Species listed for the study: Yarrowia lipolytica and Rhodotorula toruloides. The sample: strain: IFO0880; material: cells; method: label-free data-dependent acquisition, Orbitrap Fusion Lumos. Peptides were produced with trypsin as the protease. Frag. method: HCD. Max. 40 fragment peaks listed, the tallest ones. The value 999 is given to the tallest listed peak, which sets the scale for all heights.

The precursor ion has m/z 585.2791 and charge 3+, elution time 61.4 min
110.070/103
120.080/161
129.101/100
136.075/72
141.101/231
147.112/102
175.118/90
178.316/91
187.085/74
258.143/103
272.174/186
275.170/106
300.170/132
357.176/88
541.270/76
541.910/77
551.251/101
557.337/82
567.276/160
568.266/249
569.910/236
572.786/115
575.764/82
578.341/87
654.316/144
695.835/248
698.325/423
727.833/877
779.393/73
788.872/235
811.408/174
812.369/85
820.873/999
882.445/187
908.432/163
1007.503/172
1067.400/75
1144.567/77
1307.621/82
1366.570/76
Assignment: LWM(ox)YHVEDEFIQK (high, 99%)
Chemical formula: C82H116N18O23S
Precursor error: -1.5 ppm
Intensity explained: 63%
Precursor neutral mass: 1752.815 Da
Order not shown by the fragments: D8-F10
Labelled peaks:
y12^2: 820.873
y11^2: 727.833
y11-CH4SO^2: 695.835
y12-CH4SO^2: 788.872
a2: 272.174
y8: 1007.503
y7: 908.432
immonium F: 120.080
y10^2: 654.316
b2: 300.170
y9^2: 572.786
y2: 275.170
immonium H: 110.070
y2-NH3: 258.143
y1: 147.112
y1-H2O: 129.101
y12-NH3^2: 812.369
y10: 1307.621
y9: 1144.567
b10: 1366.570
y6: 779.393
immonium Y: 136.075